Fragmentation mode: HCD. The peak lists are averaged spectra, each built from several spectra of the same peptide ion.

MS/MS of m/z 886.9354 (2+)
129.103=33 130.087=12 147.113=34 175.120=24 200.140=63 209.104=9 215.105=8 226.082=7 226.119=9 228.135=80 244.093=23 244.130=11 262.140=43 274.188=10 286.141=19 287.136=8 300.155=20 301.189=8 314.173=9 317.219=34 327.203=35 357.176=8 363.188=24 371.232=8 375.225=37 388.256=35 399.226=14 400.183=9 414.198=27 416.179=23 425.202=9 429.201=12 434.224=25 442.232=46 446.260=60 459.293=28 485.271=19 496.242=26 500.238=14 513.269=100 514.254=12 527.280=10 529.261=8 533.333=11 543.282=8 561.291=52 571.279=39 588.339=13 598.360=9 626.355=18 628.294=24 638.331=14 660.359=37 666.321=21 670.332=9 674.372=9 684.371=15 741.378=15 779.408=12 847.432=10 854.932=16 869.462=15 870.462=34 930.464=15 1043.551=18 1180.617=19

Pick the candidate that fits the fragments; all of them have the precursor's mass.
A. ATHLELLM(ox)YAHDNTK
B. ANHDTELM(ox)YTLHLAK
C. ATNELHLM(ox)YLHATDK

Which one? C, ATNELHLM(ox)YLHATDK.

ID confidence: 0.99
Peak identities: y1 +K (147.113), y2 +D (262.140), y3 +T (363.188), y4 +A (434.224), y5 +H (571.279), y6 +L (684.371), y7 +Y (847.432), b3 +ATN (287.136), b4 +E (416.179), b5 +L (529.261), b6 +H (666.321), b7 +L (779.408), b11++ (670.332), y1-H2O (129.103), y1-NH3 (130.087), y2-H2O (244.130), y8-CH4SO (930.464), y9-CH4SO (1043.551), y10-CH4SO (1180.617), a6 (638.331), precursor-CH4SO++ (854.932)